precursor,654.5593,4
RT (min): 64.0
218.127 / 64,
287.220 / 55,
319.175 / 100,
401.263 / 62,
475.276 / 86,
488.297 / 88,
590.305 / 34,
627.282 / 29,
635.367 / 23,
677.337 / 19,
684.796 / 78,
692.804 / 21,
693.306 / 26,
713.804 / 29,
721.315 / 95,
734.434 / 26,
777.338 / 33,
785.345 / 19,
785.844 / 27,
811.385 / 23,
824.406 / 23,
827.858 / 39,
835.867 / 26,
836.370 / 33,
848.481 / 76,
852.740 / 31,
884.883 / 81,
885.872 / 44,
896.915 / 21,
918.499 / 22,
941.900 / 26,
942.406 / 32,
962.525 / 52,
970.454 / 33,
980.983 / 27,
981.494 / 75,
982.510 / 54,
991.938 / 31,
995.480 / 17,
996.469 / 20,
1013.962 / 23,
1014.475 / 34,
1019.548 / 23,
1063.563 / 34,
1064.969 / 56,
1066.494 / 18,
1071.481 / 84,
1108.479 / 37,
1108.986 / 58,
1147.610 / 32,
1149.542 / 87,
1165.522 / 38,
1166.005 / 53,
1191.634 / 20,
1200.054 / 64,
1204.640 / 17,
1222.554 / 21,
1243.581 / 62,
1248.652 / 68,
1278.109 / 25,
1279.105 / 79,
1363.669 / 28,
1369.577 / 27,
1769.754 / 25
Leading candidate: IRNSFVNNTQGDEENGFSDRTSK
Match confidence: 99%
Modifications: none
Elemental formula: C107H167N35O42
Error: +2.8 ppm
Explained intensity: 66%
Bonds covered: 19 of 22
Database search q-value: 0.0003
Protein: Rho GTPase-activating protein 5 (Arhgap5, P97393)
Stretches of unproven order: I1-R2, N15-G16
Labelled peaks: 218.13 = z2, 287.22 = c2, 319.18 = z3, 401.26 = c3, 475.28 = z4, 488.30 = c4, 590.31 = z5, 627.28 = z11(2+), 635.37 = c5, 677.34 = z6, 684.80 = z12(2+), 734.43 = c6, 777.34 = z14(2+), 811.39 = c14(2+), 824.41 = z7, 827.86 = z15(2+), 848.48 = c7, 884.88 = z16(2+), 896.92 = c16(2+), 941.90 = z17(2+), 942.41 = z17(2+) 13C, 962.53 = c8, 970.45 = c17(2+), 995.48 = z9, 1013.96 = c18(2+), 1063.56 = c9, 1064.97 = z19(2+), 1071.48 = c19(2+), 1108.48 = z20(2+), 1108.99 = z20(2+) 13C, 1149.54 = c20(2+), 1165.52 = z21(2+), 1191.63 = c10, 1200.05 = c21(2+), 1243.58 = c22(2+), 1248.65 = c11, 1363.67 = c12, 1769.75 = z16+H

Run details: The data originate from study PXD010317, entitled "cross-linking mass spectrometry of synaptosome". The analysed material came from Mus musculus. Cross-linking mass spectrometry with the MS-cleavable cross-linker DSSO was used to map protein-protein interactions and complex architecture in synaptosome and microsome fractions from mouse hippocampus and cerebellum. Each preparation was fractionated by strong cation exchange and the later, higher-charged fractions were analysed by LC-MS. Conditions of this sample: run type: fraction series; strain: C57BL/6; material: cerebellum; extract: synaptosome fraction; treatment: DSSO cross-linking; fraction: SCX fraction 19. Proteins were digested with trypsin. Mass spectrometer: LTQ Orbitrap Elite. Fragmentation method: ETD.